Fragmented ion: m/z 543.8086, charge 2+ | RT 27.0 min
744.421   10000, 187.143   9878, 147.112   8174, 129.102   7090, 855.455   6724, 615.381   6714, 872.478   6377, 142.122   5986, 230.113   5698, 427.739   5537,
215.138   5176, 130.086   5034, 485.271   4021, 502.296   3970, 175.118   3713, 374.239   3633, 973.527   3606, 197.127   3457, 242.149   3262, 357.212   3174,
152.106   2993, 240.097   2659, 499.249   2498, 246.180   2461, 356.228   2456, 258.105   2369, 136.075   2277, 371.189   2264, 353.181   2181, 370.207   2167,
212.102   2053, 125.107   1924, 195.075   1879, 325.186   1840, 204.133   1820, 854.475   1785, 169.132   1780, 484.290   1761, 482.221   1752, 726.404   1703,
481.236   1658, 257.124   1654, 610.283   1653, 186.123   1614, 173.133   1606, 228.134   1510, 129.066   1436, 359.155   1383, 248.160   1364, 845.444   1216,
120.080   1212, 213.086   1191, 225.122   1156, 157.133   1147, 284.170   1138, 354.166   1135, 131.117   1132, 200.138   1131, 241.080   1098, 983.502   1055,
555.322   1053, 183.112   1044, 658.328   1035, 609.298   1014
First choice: LTQELQQVK - 99%
Modifications: none | Elemental formula: C47H83N13O16 | Theoretical neutral mass: 1085.6081 Da | Precursor mass error: -5.0 ppm | Explained intensity: 72% | Bonds covered: 8 of 8 | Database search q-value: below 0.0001 | Protein match: LEK1 (Cenpf, Q155P7) | Protein positions: 414-422 | Species: Mus musculus | Measured neutral mass: 1085.603 Da | Stretches of unproven order: none
Peak annotations: 129.102 = y1-H2O | 130.086 = y1-NH3 | 147.112 = y1 | 187.143 = a2 | 197.127 = b2-H2O | 200.138 = QV-CO internal | 212.102 = TQ-H2O internal | 215.138 = b2 | 228.134 = QV internal | 230.113 = TQ internal | 240.097 = QE-H2O internal | 242.149 = LQ internal | 246.180 = y2 | 257.124 = QQ internal | 258.105 = QE internal | 325.186 = b3-H2O | 353.181 = QEL-H2O internal | 356.228 = y3-H2O | 357.212 = y3-NH3 | 359.155 = TQE internal | 370.207 = LQQ internal | 371.189 = QEL internal | 374.239 = y3 | 427.739 = y7-H2O²⁺ | 485.271 = y4-NH3 | 499.249 = QELQ internal | 502.296 = y4 | 615.381 = y5 | 744.421 = y6 | 854.475 = y7-H2O | 855.455 = y7-NH3 | 872.478 = y7 | 973.527 = y8

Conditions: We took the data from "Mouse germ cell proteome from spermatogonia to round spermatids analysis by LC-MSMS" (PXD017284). Biological source: Mus musculus. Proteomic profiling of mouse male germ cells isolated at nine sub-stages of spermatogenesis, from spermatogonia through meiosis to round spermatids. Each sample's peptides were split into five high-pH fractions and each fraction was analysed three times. Conditions of this sample: material: male germ cells; fraction: fraction 1. Enzyme used for proteolysis: trypsin. Mass spectrometer Q Exactive HF, fragmentation HCD.